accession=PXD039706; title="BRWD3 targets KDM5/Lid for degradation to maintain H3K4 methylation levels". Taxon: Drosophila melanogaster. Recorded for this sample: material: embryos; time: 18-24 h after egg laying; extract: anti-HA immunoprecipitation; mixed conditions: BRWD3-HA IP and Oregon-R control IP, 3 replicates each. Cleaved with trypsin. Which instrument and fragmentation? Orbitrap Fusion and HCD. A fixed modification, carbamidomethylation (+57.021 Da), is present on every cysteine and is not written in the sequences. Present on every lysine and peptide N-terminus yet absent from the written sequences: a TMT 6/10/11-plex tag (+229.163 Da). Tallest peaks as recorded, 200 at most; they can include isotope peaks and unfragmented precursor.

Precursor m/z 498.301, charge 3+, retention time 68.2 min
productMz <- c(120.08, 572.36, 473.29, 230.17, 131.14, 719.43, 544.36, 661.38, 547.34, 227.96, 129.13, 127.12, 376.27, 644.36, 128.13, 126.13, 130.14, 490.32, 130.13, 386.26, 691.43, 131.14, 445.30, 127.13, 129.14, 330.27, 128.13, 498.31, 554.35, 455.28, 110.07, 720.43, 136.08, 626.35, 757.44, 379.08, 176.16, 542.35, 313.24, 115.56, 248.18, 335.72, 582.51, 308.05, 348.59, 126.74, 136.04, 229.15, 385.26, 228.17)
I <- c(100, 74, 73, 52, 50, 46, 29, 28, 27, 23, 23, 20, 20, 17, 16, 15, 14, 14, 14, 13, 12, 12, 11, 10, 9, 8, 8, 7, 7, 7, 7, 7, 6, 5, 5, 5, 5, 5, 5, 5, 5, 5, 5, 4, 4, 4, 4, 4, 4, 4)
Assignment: GVSVFLNGNK - 99%
PTMs: only the fixed ones; Explained intensity: 86%; Bond coverage: 8 of 9; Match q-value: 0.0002; Organism: Drosophila melanogaster; Precursor neutral mass: 1491.881 Da; Residues the ladder does not order: G1-V2
Matched peaks: 120.08 immonium F | 126.13 reporter | 127.12 reporter | 127.13 reporter | 128.13 reporter | 128.13 reporter | 129.13 reporter | 129.14 reporter | 130.13 reporter | 130.14 reporter | 131.14 reporter | 131.14 reporter | 230.17 intact tag | 376.27 y1 | 386.26 b2 | 445.30 a3 | 455.28 b3-H2O | 473.29 b3 | 490.32 y2 | 544.36 a4 | 547.34 y3 | 554.35 b4-H2O | 572.36 b4 | 644.36 y4-NH3 | 661.38 y4 | 691.43 a5 | 719.43 b5 | 720.43 b5 isotope | 757.44 y5-NH3